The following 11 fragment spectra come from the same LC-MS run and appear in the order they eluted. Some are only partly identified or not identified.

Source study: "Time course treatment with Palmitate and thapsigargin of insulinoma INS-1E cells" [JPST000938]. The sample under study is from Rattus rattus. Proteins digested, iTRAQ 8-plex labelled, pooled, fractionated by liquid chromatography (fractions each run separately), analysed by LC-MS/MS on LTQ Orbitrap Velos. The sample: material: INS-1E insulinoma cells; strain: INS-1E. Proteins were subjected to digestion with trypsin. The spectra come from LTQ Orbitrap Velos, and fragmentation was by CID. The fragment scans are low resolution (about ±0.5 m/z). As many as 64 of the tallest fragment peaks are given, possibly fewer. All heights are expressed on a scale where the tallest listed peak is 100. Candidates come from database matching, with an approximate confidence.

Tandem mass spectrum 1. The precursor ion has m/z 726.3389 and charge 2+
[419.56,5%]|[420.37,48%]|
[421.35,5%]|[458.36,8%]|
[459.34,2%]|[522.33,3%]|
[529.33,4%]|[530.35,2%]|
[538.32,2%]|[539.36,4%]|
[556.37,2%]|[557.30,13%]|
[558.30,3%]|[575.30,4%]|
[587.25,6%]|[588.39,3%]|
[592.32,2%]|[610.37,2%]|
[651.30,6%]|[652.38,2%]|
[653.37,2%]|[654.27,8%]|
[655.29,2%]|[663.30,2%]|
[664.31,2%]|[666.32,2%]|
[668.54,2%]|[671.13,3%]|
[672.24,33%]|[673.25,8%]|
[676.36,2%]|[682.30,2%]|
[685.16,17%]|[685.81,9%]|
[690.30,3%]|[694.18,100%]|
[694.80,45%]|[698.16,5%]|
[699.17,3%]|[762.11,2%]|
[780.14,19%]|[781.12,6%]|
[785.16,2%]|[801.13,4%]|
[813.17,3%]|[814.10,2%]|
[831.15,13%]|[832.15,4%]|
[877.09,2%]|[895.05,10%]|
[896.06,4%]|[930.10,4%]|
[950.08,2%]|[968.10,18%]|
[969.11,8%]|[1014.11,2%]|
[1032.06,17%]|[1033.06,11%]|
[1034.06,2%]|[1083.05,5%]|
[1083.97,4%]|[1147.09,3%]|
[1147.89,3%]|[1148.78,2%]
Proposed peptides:
  [iTRAQ8plex]-DHN[Deamidated]EEM[Oxidation]VTR, 99%
Formula: C51[13C]7H94N17[15N]O23S; Calculated mass: 1450.6665 Da; Precursor error: -2.2 ppm; Intensity explained: 38%; Precursor neutral mass: 1450.663 Da
Ion assignments:
651.30,y5
780.14,y6 +E
895.05,y7 +N[Deamidated]
1032.06,y8 +H
420.37,b1 +[iTRAQ8plex]-D
557.30,b2 +H
672.24,b3 +N[Deamidated]
801.13,b4 +E
654.27,b3-H2O
421.35,b1 M+1
558.30,b2 M+1
652.38,y5 M+1
673.25,b3 M+1
781.12,y6 M+1
896.06,y7 M+1
1033.06,y8 M+1

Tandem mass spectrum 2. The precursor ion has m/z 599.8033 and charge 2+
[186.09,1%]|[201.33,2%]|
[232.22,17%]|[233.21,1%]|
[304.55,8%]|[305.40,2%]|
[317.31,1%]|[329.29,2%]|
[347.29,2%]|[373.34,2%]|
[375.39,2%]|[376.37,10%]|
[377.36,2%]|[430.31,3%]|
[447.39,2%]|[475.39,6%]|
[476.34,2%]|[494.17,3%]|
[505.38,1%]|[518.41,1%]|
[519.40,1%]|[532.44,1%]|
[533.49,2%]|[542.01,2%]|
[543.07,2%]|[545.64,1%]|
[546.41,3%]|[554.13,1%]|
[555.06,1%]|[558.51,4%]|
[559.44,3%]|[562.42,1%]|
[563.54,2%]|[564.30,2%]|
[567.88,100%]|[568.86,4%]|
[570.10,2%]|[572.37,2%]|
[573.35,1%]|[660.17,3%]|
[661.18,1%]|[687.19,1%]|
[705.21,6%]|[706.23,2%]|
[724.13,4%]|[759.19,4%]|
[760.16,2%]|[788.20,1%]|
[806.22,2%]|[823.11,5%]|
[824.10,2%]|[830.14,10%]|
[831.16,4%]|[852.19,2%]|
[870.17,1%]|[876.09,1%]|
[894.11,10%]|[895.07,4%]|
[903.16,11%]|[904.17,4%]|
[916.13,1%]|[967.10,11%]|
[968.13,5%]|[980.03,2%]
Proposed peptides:
  [iTRAQ8plex]-AVTEM[Oxidation]N[Deamidated]GR, 98%
Formula: C41[13C]7H83N14[15N]O18S; Calculated mass: 1197.5966 Da; Precursor error: -3.8 ppm; Intensity explained: 24%; Precursor neutral mass: 1197.592 Da
Ion assignments:
232.22,y2 +GR
494.17,y4 +M[Oxidation]N[Deamidated]
724.13,y6 +TE
823.11,y7 +V
376.37,b1 +[iTRAQ8plex]-A
475.39,b2 +V
705.21,b4 +TE
967.10,b6 +M[Oxidation]N[Deamidated]
377.36,b1 M+1
476.34,b2 M+1
824.10,y7 M+1
968.13,b6 M+1

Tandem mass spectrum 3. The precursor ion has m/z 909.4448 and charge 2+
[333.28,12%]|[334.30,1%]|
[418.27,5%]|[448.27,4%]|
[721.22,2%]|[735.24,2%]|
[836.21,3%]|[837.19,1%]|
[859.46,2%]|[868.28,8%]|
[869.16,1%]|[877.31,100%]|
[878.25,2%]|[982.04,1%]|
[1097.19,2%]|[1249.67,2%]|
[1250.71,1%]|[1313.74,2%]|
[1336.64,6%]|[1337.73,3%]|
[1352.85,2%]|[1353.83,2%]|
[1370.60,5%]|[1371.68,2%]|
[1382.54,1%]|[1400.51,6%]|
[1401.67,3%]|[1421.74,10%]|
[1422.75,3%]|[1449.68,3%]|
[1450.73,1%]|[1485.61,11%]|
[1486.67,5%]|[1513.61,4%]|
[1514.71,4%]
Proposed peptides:
  [iTRAQ8plex]-LSSEM[Oxidation]NTSTVN[Deamidated]SAR, 99%
Formula: C65[13C]7H124N21[15N]O30S; Calculated mass: 1816.8780 Da; Precursor error: -1.6 ppm; Intensity explained: 31%; Precursor neutral mass: 1816.875 Da
Ion assignments:
333.28,y3 +SAR
448.27,y4 +N[Deamidated]
836.21,y8
1400.51,y13
418.27,b1 +[iTRAQ8plex]-L
721.22,b4 +SSE
868.28,b5 +M[Oxidation]
1370.60,b10
1485.61,b11 +N[Deamidated]
1382.54,y13-H2O
837.19,y8 M+1
869.16,b5 M+1
1371.68,b10 M+1
1401.67,y13 M+1
1486.67,b11 M+1

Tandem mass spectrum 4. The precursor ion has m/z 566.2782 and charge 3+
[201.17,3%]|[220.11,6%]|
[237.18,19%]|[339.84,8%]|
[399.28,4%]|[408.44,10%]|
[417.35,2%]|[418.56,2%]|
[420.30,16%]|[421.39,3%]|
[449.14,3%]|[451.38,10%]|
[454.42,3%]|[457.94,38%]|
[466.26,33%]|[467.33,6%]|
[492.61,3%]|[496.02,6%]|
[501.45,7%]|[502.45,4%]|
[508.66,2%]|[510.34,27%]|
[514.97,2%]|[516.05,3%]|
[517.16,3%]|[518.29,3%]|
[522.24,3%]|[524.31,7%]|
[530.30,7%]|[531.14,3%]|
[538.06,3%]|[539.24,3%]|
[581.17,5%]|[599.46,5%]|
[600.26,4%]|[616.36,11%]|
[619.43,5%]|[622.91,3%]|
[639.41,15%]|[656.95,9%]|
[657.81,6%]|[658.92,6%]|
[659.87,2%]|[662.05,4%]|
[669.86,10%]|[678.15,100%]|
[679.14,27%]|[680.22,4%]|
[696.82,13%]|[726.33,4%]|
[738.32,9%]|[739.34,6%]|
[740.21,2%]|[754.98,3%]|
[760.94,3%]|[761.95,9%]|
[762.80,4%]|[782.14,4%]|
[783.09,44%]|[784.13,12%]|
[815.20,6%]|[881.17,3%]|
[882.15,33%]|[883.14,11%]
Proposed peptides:
  [iTRAQ8plex]-N[Deamidated]FTDVHPDYGAR, 99%
Formula: C68[13C]7H109N20[15N]O24; Calculated mass: 1695.8160 Da; Precursor error: -1.9 ppm; Intensity explained: 65%; Precursor neutral mass: 1695.813 Da
Ion assignments:
466.26,y4
581.17,y5 +D
678.15,y6 +P
815.20,y7 +H
408.44,y7++
457.94,y8++ +V
639.41,y11++ +FTD
420.30,b1 +[iTRAQ8plex]-N[Deamidated]
783.09,b4 +FTD
882.15,b5 +V
510.34,b6++ +H
616.36,b8++ +PD
726.33,b10++ +YG
761.95,b11++ +A
421.39,b1 M+1
467.33,y4 M+1
679.14,y6 M+1
784.13,b4 M+1
883.14,b5 M+1

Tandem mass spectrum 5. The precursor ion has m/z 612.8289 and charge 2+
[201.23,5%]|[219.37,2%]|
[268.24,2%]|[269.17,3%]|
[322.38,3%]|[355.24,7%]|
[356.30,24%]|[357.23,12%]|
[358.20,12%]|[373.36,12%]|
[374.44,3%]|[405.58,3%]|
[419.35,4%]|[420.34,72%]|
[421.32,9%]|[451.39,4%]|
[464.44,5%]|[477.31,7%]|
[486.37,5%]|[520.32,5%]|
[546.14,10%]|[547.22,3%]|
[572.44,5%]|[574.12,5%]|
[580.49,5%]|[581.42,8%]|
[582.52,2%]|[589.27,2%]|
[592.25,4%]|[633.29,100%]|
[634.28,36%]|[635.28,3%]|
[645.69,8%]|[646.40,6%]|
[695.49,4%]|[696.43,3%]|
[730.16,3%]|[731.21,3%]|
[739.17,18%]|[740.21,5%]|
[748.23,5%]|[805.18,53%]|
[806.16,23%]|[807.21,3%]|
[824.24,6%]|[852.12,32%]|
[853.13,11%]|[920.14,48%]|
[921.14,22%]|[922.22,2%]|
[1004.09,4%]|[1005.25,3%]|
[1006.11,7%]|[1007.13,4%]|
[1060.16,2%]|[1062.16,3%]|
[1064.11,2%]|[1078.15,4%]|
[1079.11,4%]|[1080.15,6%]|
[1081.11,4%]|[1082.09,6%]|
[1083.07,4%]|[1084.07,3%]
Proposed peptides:
  [iTRAQ8plex]-N[Deamidated]GDFLPTR, 98%
Formula: C47[13C]7H85N14[15N]O17; Calculated mass: 1223.6453 Da; Precursor error: -1.7 ppm; Intensity explained: 61%; Precursor neutral mass: 1223.643 Da
Ion assignments:
373.36,y3 +PTR
486.37,y4 +L
633.29,y5 +F
748.23,y6 +D
805.18,y7 +G
420.34,b1 +[iTRAQ8plex]-N[Deamidated]
477.31,b2 +G
592.25,b3 +D
739.17,b4 +F
852.12,b5 +L
356.30,y3-NH3
574.12,b3-H2O
374.44,y3 M+1
421.32,b1 M+1
634.28,y5 M+1
740.21,b4 M+1
806.16,y7 M+1
853.13,b5 M+1

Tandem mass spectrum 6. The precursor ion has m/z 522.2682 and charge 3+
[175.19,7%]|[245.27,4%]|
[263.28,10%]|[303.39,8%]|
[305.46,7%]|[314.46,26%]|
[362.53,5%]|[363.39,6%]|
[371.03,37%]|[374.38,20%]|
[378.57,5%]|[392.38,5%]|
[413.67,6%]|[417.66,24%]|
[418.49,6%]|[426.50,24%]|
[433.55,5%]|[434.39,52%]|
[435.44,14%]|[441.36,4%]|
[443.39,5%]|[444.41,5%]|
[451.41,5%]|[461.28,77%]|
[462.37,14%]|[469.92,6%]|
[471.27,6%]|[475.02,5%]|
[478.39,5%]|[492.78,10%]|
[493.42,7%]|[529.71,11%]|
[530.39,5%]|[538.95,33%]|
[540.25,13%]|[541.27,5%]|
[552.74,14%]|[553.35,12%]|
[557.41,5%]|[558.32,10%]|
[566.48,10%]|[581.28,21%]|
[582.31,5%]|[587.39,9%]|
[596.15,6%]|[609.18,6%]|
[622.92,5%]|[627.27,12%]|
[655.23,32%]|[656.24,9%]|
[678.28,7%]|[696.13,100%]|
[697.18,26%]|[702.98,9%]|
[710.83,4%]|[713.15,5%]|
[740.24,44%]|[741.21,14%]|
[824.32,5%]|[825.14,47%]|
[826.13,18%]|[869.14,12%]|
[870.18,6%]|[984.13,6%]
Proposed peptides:
  [iTRAQ8plex]-EFDELS[Dehydrated]PSAQR, 90%
Formula: C61[13C]7H105N18[15N]O23; Calculated mass: 1563.7836 Da; Precursor error: -0.5 ppm; Intensity explained: 61%; Precursor neutral mass: 1563.783 Da
Ion assignments:
175.19,y1 +R
374.38,y3 +AQ
461.28,y4 +S
558.32,y5 +P
627.27,y6 +S[Dehydrated]
314.46,y6++
740.24,y7 +L
371.03,y7++
492.78,y9++ +DE
566.48,y10++ +F
434.39,b1 +[iTRAQ8plex]-E
581.28,b2 +F
825.14,b4 +DE
469.92,b5++ +L
552.74,b7++ +S[Dehydrated]P
540.25,y5-H2O
678.28,b3-H2O
587.39,b8-H2O++
696.13,b10++ or b3
462.37,y4 M+1
582.31,b2 M+1
741.21,y7 M+1
826.13,b4 M+1

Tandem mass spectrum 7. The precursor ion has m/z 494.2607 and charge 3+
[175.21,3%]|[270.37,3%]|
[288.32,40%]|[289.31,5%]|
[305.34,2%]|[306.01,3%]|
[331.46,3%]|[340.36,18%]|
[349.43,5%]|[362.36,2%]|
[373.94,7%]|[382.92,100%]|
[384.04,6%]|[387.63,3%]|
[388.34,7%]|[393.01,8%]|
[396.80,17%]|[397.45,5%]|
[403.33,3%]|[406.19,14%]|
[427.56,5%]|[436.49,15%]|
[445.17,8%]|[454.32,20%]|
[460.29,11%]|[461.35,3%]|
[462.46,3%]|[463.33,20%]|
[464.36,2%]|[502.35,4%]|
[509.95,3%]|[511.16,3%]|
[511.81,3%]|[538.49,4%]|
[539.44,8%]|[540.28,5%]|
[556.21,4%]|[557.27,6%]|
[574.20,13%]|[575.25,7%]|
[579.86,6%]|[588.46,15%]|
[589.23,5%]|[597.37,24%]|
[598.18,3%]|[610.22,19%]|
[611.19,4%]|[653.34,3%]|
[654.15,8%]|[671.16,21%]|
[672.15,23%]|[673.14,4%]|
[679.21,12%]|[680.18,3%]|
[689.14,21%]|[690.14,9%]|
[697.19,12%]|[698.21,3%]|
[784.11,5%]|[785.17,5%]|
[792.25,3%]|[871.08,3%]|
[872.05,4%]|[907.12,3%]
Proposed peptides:
  [iTRAQ8plex]-TGFSLD[Dehydrated]NGDLR, 40%
  [iTRAQ8plex]-TGFS[Dehydrated]LDNGDLR, 40%
Positional isomers that this scan does not fully resolve.
Precursor neutral mass: 1479.760 Da
Ion assignments under the best match:
288.32,y2 +LR
460.29,y4 +GD
574.20,y5 +N
671.16,y6 +D[Dehydrated]
393.01,y7++ +L
436.49,y8++ +S
406.19,b1 +[iTRAQ8plex]-T
463.33,b2 +G
610.22,b3 +F
697.19,b4 +S
454.32,b6++ +LD[Dehydrated]
597.37,b9++ +NGD
679.21,b4-H2O
396.80,b5-H2O++
588.46,b9-H2O++
445.17,b2-H2O or b6-H2O++
461.35,y4 M+1
464.36,b2 M+1
611.19,b3 M+1
680.18,b4-H2O M+1
698.21,b4 M+1

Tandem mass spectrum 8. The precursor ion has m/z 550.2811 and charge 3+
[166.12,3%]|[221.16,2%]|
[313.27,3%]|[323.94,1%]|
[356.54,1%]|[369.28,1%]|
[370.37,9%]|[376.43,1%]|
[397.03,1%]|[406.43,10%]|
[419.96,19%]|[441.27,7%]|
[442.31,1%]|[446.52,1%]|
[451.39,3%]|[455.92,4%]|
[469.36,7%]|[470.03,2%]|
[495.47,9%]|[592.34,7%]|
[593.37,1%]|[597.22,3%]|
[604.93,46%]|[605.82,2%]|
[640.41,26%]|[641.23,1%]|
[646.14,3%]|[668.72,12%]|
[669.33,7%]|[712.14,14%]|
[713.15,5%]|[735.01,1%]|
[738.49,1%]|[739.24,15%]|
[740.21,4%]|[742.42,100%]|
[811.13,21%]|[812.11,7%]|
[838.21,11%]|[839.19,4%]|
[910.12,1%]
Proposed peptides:
  [iTRAQ8plex]-ATDFVVDRAGM[Oxidation]F, 99%
Formula: C66[13C]7H113N18[15N]O22S; Calculated mass: 1647.8233 Da; Precursor error: -1.1 ppm; Intensity explained: 89%; Precursor neutral mass: 1647.821 Da
Ion assignments:
166.12,y1 +F
313.27,y2 +M[Oxidation]
441.27,y4 +AG
597.22,y5 +R
712.14,y6 +D
811.13,y7 +V
406.43,y7++
455.92,y8++ +V
592.34,b3 +[iTRAQ8plex]-ATD
739.24,b4 +F
838.21,b5 +V
419.96,b5++
469.36,b6++ +V
604.93,b8++ +DR
640.41,b9++ +A
668.72,b10++ +G
742.42,b11++ +M[Oxidation]
370.37,b4++ or y3
442.31,y4 M+1
593.37,b3 M+1
713.15,y6 M+1
740.21,b4 M+1
812.11,y7 M+1
839.19,b5 M+1

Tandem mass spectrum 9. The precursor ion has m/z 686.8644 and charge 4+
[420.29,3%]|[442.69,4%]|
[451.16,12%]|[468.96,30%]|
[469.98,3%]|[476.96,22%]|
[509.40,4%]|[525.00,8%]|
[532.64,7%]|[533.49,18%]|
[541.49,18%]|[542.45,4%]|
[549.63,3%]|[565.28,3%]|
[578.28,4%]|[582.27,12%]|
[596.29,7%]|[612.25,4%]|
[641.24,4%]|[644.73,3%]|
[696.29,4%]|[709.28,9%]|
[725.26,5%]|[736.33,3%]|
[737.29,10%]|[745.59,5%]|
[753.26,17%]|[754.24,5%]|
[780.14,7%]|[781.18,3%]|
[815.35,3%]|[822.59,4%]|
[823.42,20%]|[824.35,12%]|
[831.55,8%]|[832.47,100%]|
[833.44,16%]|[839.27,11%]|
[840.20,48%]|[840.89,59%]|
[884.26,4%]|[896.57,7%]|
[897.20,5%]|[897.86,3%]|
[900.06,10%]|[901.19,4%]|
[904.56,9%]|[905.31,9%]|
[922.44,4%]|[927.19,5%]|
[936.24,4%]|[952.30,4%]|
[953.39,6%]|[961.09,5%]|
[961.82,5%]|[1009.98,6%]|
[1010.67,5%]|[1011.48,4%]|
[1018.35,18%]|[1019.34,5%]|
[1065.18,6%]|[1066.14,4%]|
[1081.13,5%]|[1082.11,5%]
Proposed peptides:
  [iTRAQ8plex]-GM[Dioxidation]SLNLEPDNVGVVVFGNDK[iTRAQ8plex], 85%
Formula: C105[13C]14H194N30[15N]2O39S; Calculated mass: 2743.4312 Da; Precursor error: -1.0 ppm; Intensity explained: 25%; Precursor neutral mass: 2743.428 Da
Ion assignments:
451.16,y1 +K[iTRAQ8plex]
737.29,y4 +GND
884.26,y5 +F
832.47,y13++
953.39,y15++ +LE
525.00,b2 +[iTRAQ8plex]-GM[Dioxidation]
612.25,b3 +S
725.26,b4 +L
839.27,b5 +N
952.30,b6 +L

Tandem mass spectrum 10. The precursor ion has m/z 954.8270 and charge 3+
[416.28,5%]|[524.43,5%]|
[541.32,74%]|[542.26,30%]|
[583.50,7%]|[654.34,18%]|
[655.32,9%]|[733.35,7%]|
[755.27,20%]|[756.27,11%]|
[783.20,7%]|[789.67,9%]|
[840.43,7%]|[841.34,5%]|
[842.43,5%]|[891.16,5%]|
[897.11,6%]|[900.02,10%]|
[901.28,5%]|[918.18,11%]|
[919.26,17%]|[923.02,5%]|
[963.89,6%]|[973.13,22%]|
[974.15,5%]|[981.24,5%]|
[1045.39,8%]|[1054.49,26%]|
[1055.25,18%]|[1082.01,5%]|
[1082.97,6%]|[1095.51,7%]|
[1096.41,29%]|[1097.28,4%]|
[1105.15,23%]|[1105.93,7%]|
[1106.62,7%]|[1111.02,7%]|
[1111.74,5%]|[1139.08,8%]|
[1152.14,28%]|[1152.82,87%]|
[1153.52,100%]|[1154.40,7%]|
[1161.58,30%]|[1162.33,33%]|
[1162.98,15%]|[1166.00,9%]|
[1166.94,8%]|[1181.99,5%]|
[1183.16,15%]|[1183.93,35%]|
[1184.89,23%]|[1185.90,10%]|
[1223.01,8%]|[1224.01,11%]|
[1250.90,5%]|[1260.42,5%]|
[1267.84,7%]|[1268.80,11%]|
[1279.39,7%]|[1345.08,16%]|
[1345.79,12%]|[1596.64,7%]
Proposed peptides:
  [iTRAQ8plex]-SLEVTM[Oxidation]TTPESVSDFYTLPVGIR, 90%
Formula: C120[13C]7H204N29[15N]O42S; Calculated mass: 2861.4675 Da; Precursor error: -2.9 ppm; Intensity explained: 46%; Precursor neutral mass: 2861.459 Da
Ion assignments:
541.32,y5
654.34,y6 +L
755.27,y7 +T
918.18,y8 +Y
840.43,y15++
733.35,b4
981.24,b6 +TM[Oxidation]
973.13,b15++
1105.15,b17++ +YT
1161.58,b18++ +L
1345.08,b22++
963.89,b15-H2O++
1045.39,b16-H2O++
1152.82,b18-H2O++
789.67,b12-H2O++ or b12-NH3++
1054.49,b16++ or a7
1096.41,b17-H2O++ or b17-NH3++
542.26,y5 M+1
655.32,y6 M+1
756.27,y7 M+1

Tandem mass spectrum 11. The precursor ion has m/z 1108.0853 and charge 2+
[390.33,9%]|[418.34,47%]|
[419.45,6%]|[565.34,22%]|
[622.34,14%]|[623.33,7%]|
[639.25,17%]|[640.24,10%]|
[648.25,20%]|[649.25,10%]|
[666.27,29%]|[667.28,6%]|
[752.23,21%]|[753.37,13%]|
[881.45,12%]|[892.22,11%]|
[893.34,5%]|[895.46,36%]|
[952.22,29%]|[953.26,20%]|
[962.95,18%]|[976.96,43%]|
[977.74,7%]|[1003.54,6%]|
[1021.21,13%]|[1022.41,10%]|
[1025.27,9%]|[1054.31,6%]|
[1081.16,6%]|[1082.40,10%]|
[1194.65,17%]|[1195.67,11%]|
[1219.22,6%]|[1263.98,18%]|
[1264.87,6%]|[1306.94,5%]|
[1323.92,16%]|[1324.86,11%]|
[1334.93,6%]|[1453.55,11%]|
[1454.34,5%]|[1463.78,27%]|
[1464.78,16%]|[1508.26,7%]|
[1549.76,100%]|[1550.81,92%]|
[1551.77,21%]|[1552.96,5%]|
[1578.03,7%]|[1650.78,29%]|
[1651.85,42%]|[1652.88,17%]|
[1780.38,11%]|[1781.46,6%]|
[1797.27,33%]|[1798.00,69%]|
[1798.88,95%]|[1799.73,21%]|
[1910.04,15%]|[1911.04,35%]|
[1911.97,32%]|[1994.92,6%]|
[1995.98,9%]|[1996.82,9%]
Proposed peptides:
  [iTRAQ8plex]-IFTPEELEAEIGRYPF, 99%
Formula: C97[13C]7H155N22[15N]O30; Calculated mass: 2214.1515 Da; Precursor error: +2.0 ppm; Intensity explained: 68%; Precursor neutral mass: 2214.156 Da
Ion assignments:
639.25,y5
752.23,y6 +I
881.45,y7 +E
952.22,y8 +A
1194.65,y10 +LE
1323.92,y11 +E
1549.76,y13 +PE
1650.78,y14 +T
1798.00,y15 +F
418.34,b1 +[iTRAQ8plex]-I
565.34,b2 +F
666.27,b3 +T
892.22,b5 +PE
1334.93,b9
1463.78,b10 +E
895.46,b13++ +IGR
976.96,b14++ +Y
622.34,y5-NH3
648.25,b3-H2O
1003.54,b6-H2O
390.33,a1
419.45,b1 M+1
623.33,y5-NH3 M+1
649.25,b3-H2O M+1
667.28,b3 M+1
753.37,y6 M+1
893.34,b5 M+1
953.26,y8 M+1
1195.67,y10 M+1
1324.86,y11 M+1
1464.78,b10 M+1
1550.81,y13 M+1
1798.88,y15 M+1